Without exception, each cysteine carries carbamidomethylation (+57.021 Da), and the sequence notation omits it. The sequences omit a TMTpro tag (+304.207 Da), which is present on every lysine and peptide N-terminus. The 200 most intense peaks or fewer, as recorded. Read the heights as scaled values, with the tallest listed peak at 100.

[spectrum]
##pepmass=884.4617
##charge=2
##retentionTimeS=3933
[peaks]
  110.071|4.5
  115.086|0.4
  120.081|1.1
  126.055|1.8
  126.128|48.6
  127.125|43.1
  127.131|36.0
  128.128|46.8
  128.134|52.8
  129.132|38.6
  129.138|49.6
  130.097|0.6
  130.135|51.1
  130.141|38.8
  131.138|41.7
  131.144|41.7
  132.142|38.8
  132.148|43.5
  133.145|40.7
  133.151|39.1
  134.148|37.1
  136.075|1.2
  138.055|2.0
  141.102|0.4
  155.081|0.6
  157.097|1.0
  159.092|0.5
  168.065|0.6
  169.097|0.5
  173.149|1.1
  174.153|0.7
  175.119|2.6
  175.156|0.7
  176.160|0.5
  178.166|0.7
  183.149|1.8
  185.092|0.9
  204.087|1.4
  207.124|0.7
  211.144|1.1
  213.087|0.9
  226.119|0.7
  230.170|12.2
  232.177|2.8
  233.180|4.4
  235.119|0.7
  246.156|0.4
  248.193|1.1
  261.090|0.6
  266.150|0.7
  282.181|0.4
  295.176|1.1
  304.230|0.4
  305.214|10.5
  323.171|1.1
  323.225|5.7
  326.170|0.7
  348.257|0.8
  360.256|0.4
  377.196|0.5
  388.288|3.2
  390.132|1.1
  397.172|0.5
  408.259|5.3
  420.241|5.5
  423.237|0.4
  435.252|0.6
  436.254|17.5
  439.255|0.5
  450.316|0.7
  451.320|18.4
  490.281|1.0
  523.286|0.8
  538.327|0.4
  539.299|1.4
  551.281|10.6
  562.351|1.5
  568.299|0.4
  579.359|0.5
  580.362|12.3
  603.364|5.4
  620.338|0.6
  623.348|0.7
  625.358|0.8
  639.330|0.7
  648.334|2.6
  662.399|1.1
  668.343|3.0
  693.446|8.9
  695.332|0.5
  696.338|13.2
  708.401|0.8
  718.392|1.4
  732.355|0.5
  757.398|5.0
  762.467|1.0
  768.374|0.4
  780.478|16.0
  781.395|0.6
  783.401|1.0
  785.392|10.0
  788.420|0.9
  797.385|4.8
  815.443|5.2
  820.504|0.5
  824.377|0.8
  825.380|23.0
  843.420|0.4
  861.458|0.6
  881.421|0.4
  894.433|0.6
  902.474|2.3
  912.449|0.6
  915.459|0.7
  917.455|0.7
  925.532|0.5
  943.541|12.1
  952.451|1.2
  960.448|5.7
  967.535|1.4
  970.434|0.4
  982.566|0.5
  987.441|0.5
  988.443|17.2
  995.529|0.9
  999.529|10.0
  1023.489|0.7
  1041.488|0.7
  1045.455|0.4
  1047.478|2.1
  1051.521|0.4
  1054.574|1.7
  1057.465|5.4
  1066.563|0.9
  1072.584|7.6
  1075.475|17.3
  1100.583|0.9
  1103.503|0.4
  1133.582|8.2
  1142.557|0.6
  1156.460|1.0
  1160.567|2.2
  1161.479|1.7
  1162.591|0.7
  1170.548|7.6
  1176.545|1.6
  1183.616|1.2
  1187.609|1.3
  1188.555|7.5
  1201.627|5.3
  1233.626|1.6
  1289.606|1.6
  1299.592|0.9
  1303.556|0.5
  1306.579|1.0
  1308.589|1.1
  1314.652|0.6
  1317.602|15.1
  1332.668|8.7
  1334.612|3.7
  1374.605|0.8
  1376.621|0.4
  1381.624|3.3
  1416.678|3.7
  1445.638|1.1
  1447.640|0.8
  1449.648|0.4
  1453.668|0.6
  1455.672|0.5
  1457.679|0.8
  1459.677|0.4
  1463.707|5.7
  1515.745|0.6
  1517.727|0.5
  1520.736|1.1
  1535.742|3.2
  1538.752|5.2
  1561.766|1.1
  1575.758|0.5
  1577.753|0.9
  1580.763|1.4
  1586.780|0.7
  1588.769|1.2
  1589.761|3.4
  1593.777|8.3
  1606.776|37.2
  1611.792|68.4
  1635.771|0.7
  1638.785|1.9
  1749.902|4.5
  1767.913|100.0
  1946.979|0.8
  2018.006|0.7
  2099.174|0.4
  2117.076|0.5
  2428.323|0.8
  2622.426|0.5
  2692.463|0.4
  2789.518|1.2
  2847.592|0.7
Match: MMEEYSLEK, probability 0.99
Chemical formula: C65[13C]14H128N12[15N]4O24S2; Theoretical neutral mass: 1766.9080 Da; Taxon: Rattus norvegicus; Residues whose order the peaks leave open: none
Explained peaks: 451.320 y1 +K, 580.362 y2 +E, 693.446 y3 +L, 780.478 y4 +S, 943.541 y5 +Y, 1072.584 y6 +E, 1201.627 y7 +E, 1332.668 y8 +M, 436.254 b1 +M, 696.338 b3 +ME, 825.380 b4 +E, 988.443 b5 +Y, 1075.475 b6 +S, 1188.555 b7 +L, 1317.602 b8 +E, 562.351 y2-H2O, 762.467 y4-H2O, 925.532 y5-H2O, 1054.574 y6-H2O, 1183.616 y7-H2O, 1314.652 y8-H2O, 970.434 b5-H2O, 1057.465 b6-H2O, 1170.548 b7-H2O, 1299.592 b8-H2O, 408.259 a1, 539.299 a2, 668.343 a3, 797.385 a4, 960.448 a5, 1047.478 a6, 1160.567 a7, 1289.606 a8, 1767.913 precursor, 390.132 internal MEE, 136.075 imm. Y, 305.214 whole tag, 126.128 reporter ion, 127.125 reporter ion, 127.131 reporter ion, 128.128 reporter ion, 128.134 reporter ion, 129.132 reporter ion, 129.138 reporter ion, 130.135 reporter ion, 130.141 reporter ion, 131.138 reporter ion, 131.144 reporter ion, 132.142 reporter ion, 132.148 reporter ion, 133.145 reporter ion, 133.151 reporter ion, 134.148 reporter ion

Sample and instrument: The sample was taken from Rattus norvegicus. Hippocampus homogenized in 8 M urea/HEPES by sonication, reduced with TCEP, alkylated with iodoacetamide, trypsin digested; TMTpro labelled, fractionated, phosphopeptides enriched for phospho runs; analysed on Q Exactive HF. Sample conditions: material: hippocampus; time: young adult (8 weeks old at start); tmt mix: ethanol gavage and water gavage rats; fraction: 22. For digestion, trypsin was used. Mass spectrometer used: Q Exactive HF.